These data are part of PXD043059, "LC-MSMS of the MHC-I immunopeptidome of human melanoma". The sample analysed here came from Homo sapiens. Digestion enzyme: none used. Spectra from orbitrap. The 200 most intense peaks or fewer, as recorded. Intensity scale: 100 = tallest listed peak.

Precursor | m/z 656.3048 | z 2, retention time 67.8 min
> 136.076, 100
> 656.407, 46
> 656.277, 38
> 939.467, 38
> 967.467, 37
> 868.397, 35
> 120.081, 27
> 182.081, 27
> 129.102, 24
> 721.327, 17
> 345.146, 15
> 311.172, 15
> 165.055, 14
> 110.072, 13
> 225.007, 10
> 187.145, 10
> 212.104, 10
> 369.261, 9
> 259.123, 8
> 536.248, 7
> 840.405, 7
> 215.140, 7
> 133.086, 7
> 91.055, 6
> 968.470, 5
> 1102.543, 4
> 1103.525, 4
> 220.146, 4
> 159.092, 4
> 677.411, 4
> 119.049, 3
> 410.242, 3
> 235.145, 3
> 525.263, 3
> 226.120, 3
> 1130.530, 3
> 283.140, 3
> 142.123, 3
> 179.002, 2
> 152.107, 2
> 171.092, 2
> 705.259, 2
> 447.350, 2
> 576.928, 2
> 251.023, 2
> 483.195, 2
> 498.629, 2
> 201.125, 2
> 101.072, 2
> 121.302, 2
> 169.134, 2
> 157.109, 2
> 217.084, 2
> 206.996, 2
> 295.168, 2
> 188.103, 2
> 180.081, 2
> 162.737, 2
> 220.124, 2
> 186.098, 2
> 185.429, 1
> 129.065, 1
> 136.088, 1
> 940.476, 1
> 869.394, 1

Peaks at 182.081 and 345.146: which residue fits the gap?
The residue mass of tyrosine (Y) is 163.063, which matches the gap of 163.065.

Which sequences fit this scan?
1. RTYDQGFVYY | 99%

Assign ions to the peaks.
Imm-Q: 101.07
Imm-F: 120.08
Imm-Y: 136.08
y1+: 182.08
y2+: 345.15
b4+: 536.25
b6+: 721.33
a7+: 840.41
b7+: 868.40
b7+ isotope: 869.39
a8+: 939.47
a8+ isotope: 940.48
b8+: 967.47
b8+ isotope: 968.47
b9+: 1130.53